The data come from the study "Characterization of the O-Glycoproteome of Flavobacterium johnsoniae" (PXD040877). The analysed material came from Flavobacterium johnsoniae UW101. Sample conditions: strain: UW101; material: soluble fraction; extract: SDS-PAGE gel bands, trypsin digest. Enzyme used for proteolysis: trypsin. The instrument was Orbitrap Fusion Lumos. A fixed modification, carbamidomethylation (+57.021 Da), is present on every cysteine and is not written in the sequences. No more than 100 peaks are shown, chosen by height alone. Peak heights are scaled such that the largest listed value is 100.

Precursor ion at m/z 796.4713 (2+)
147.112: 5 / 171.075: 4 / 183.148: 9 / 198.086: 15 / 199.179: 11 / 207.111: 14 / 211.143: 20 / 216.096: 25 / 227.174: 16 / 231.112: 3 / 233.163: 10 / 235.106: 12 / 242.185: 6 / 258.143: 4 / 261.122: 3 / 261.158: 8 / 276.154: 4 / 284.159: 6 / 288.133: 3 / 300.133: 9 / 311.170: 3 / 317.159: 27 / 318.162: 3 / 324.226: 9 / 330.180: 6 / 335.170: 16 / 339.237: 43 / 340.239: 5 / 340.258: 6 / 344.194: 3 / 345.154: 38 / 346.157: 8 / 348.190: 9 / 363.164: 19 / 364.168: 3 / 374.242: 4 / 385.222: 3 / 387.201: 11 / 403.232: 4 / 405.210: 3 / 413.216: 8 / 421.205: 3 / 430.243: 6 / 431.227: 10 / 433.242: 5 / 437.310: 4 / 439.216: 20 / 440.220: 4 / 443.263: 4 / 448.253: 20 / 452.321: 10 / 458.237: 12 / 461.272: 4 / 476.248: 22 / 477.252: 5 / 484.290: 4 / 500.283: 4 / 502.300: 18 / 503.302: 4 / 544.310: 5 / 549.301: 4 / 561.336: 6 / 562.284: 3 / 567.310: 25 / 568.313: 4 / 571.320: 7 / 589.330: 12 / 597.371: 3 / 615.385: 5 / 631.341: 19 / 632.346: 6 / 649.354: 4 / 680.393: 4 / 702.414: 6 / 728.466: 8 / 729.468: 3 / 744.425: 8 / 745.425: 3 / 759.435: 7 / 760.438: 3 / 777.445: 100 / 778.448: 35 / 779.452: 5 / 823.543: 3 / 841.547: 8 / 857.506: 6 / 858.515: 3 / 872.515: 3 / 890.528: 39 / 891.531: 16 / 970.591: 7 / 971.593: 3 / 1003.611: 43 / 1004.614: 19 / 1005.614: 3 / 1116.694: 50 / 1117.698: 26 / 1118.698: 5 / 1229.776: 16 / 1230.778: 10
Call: GASFIIILPLKYEK (confident)
Mods: none
Precursor mass error: -6.6 ppm
Cleavages seen: 11 of 13
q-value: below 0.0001
Taxon: Flavobacterium johnsoniae
Residues the ladder does not order: G1-S3
Explained peaks: 147.112 y(1); 183.148 int LP-CO; 198.086 b(3)-H2O; 199.179 int II-CO; 207.111 int SF-CO; 211.143 int LP; 216.096 b(3); 227.174 int II; 233.163 int FI-CO; 235.106 int SF; 242.185 int LK; 258.143 y(2)-H2O; 261.158 int FI; 276.154 y(2); 324.226 int ILP; 330.180 int SFI-H2O; 335.170 a(4); 339.237 int PLK; 340.239 int PLK M+1; 340.258 int III; 345.154 b(4)-H2O; 346.157 b(4)-H2O M+1; 348.190 int SFI; 363.164 b(4); 364.168 b(4) M+1; 374.242 int FII; 421.205 y(3)-H2O; 437.310 int IILP; 439.216 y(3); 440.220 y(3) M+1; 448.253 a(5); 452.321 int LPLK; 458.237 b(5)-H2O; 461.272 int SFII; 476.248 b(5); 477.252 b(5) M+1; 502.300 int PLKY; 503.302 int PLKY M+1; 549.301 y(4)-H2O; 561.336 a(6); 567.310 y(4); 568.313 y(4) M+1; 571.320 b(6)-H2O; 589.330 b(6); 631.341 int PLKYE; 632.346 int PLKYE M+1; 680.393 y(5); 702.414 b(7); 759.435 y(6)-H2O; 760.438 y(6)-H2O M+1; 777.445 y(6); 778.448 y(6) M+1; 779.452 y(6) M+2; 872.515 y(7)-H2O; 890.528 y(7); 891.531 y(7) M+1; 1003.611 y(8); 1004.614 y(8) M+1; 1005.614 y(8) M+2; 1116.694 y(9); 1117.698 y(9) M+1; 1118.698 y(9) M+2; 1229.776 y(10); 1230.778 y(10) M+1